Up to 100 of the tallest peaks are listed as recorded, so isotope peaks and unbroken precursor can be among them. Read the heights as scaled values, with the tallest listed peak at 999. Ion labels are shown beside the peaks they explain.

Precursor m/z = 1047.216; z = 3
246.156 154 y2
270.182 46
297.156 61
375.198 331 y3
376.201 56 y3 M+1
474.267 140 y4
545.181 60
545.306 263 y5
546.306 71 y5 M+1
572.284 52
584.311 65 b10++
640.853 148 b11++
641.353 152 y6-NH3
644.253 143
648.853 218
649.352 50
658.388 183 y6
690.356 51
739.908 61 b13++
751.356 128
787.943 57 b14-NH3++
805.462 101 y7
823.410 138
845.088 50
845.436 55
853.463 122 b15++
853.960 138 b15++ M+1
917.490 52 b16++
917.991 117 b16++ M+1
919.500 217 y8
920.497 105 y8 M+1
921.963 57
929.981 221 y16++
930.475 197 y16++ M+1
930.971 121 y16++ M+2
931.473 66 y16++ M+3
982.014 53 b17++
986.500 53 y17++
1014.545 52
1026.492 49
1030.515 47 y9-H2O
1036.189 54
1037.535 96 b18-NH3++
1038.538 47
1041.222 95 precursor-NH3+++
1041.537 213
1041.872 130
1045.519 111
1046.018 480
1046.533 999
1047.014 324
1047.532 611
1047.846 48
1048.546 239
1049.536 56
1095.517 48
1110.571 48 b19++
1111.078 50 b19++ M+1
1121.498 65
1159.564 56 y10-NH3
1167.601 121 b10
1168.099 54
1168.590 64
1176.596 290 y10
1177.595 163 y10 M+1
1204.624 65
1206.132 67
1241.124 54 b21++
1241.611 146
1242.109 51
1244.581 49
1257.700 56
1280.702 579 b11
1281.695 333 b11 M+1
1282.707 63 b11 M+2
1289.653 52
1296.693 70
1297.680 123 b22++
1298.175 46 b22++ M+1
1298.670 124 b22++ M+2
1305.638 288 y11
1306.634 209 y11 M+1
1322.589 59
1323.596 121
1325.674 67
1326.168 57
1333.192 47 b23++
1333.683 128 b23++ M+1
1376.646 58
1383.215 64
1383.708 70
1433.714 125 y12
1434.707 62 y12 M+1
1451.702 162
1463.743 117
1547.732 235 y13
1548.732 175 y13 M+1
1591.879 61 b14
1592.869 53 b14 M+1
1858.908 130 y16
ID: KAPLHNLTYELPTLNQEQENFLAVEAR as its M+1 isotope (strong)
Chemical formula: C140H220N38O44
Monoisotopic mass: 3137.6146 Da
Bond coverage: 14 of 26
Protein match: Mis18-binding protein 1 (MIS18BP1, Q6P0N0)
Organism: Homo sapiens
Measured neutral mass: 3138.626 Da (M+1 peak)
Residues the ladder does not order: K1-E10, P12-T13, Q18-E19, A26-R27

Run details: The origin of the sample is Homo sapiens. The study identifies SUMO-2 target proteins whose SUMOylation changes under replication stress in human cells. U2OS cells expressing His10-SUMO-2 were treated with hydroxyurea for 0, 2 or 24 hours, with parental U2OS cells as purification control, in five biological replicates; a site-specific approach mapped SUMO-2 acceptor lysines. Sample details: strain: U2OS; treatment: hydroxyurea; time: 2 h; extract: His10-SUMO-2 conjugate purification (denaturing). Enzyme: trypsin. The method of fragmentation was HCD.